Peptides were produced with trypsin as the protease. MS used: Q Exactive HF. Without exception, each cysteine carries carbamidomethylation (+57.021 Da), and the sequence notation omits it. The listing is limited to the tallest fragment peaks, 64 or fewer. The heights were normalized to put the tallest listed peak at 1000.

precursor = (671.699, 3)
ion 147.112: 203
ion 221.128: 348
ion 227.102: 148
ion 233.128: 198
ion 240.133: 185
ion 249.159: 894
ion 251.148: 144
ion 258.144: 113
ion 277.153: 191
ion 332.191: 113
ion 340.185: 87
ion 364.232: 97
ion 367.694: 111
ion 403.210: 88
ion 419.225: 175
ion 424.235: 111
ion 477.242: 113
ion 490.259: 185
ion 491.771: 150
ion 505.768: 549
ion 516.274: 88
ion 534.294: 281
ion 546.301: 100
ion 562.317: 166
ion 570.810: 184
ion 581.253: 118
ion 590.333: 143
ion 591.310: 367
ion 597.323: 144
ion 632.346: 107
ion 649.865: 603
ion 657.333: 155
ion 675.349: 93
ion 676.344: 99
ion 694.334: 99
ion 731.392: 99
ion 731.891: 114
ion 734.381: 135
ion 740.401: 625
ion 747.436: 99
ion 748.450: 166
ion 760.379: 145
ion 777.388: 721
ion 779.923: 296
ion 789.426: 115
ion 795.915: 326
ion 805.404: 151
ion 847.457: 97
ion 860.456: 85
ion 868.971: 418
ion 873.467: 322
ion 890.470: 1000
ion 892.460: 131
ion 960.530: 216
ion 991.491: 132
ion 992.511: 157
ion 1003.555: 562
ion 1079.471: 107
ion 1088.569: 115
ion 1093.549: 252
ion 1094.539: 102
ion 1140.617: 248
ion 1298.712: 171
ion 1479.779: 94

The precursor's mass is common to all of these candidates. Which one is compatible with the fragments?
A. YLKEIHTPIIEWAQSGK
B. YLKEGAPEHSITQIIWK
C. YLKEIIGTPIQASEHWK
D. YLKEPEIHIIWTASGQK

YLKEPEIHIIWTASGQK, listed as D. Matched b and y ions by option: 11 for A, 7 for B, 6 for C and 19 for D.

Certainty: 0.99
Matched peaks: y1 147.112, internal EP 227.102, a2 249.159, internal IH 251.148, y2-NH3 258.144, b2 277.153, y3 332.191, internal PEI 340.185, internal IHI 364.232, y4 419.225, internal PEIH 477.242, y5 490.259, b8^2+ 505.768, b4-H2O 516.274, b4 534.294, b9^2+ 562.317, y10^2+ 570.810, y6 591.310, y13-H2O^2+ 731.392, y13-NH3^2+ 731.891, y13^2+ 740.401, b6 760.379, y7 777.388, b13-NH3^2+ 789.426, y14-H2O^2+ 795.915, y15-NH3^2+ 860.456, y15^2+ 868.971, b7 873.467, y8 890.470, b8-H2O 992.511, y9 1003.555, y10 1140.617, y13 1479.779